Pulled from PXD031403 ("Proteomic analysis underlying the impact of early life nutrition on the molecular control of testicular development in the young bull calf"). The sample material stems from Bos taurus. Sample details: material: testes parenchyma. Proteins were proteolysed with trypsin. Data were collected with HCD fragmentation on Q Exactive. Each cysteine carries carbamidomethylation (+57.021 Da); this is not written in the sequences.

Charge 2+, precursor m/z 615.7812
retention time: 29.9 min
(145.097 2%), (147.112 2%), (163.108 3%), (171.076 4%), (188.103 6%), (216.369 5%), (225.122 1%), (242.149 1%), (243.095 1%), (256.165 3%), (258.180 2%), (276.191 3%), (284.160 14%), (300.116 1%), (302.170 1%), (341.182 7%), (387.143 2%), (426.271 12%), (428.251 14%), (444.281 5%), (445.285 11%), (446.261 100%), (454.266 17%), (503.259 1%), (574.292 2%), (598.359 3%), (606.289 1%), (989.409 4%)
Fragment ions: 147.112 = y(1) | 225.122 = b(2)-NH3 | 242.149 = b(2) | 989.409 = y(7)
Peptide matches:
1) LQEEYYEEK | 90%
Molecular formula: C55H79N11O21
Calculated mass: 1229.5452 Da
Error: +2.2 ppm
Backbone bonds with an ion: 2 of 8
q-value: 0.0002
Source protein: BCL9 like (BCL9L, A0AAA9T3R5)
Residues: 567-575
Organism: Bos taurus
Measured neutral mass: 1229.548 Da
Order not fixed by the main ion series: L1-Q2, E3-E8